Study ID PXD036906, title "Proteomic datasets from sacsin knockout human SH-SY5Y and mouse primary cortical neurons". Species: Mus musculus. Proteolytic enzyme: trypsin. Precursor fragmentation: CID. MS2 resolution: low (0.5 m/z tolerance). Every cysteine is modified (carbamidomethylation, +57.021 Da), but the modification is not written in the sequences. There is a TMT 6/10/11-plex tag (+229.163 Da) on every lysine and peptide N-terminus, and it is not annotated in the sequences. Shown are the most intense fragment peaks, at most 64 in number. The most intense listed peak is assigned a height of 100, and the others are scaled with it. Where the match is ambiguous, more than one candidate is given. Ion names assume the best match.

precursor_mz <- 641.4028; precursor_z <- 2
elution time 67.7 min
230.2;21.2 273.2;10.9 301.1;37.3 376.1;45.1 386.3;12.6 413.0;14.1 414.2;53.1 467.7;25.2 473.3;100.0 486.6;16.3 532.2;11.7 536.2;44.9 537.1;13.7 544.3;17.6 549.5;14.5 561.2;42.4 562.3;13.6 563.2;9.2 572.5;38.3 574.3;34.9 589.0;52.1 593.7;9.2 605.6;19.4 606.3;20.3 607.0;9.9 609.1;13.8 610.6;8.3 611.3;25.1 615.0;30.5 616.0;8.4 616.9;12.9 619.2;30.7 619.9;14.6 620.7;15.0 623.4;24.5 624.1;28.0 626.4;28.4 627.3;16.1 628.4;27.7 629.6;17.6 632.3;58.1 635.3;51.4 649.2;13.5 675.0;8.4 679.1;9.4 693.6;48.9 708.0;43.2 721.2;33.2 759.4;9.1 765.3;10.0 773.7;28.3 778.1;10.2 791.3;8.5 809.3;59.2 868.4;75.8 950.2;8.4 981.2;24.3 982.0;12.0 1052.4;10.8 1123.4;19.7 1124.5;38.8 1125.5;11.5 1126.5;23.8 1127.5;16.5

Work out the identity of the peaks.
376.1 -> y1 +K, 473.3 -> y2 +P, 574.3 -> y3 +T, 721.2 -> y4 +F, 868.4 -> y5 +F, 301.1 -> b1 +A, 414.2 -> b2 +I, 561.2 -> b3 +F, 708.0 -> b4 +F, 809.3 -> b5 +T, 791.3 -> b5-H2O, 273.2 -> a1, 386.3 -> a2, 632.3 -> p-H2O^2, 562.3 -> b3 isotope

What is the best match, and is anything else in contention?
AIFFTPK
Confidence in the match: confident, 99%